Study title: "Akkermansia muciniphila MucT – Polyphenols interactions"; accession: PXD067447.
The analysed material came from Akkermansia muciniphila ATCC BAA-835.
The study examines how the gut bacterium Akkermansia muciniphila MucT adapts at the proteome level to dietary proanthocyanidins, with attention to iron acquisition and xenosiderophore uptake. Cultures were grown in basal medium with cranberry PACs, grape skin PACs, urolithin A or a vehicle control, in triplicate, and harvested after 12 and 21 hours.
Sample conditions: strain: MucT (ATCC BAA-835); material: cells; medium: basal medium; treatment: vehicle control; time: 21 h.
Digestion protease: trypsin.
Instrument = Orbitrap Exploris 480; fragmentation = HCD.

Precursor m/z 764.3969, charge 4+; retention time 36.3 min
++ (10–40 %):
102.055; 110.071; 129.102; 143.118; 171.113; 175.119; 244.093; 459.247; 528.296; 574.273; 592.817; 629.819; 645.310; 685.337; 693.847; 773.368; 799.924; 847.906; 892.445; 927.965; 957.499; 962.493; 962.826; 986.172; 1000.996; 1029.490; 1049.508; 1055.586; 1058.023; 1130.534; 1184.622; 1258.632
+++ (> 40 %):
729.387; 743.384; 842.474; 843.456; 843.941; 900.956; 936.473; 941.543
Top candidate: VASSRLDIVNEADILAEKTQQQADHFR
Posterior probability: 99%
Modifications: none; Share of listed intensity explained: 50%; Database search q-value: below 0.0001; Protein match: Uncharacterized protein (CXU22_06720, A0A2N8HEF3); Residues: 3-29; Taxon: Akkermansia muciniphila; Measured neutral mass: 3053.558 Da
Peaks accounted for: 842.474 (b8) | 941.543 (b9) | 729.387 (b7) | 459.247 (y3) | 1130.534 (y9) | 143.118 (a2) | 244.093 (internal NE) | 592.817 (b11^2) | 171.113 (b2) | 1055.586 (b10) | 685.337 (y11-18^2) | 629.819 (y10^2) | 645.310 (y5) | 773.368 (y6) | 528.296 (b10^2) | 1029.490 (y8) | 1258.632 (y10) | 175.119 (y1) | 574.273 (y4) | 102.055 (imm E) | 1184.622 (b11) | 110.071 (imm H)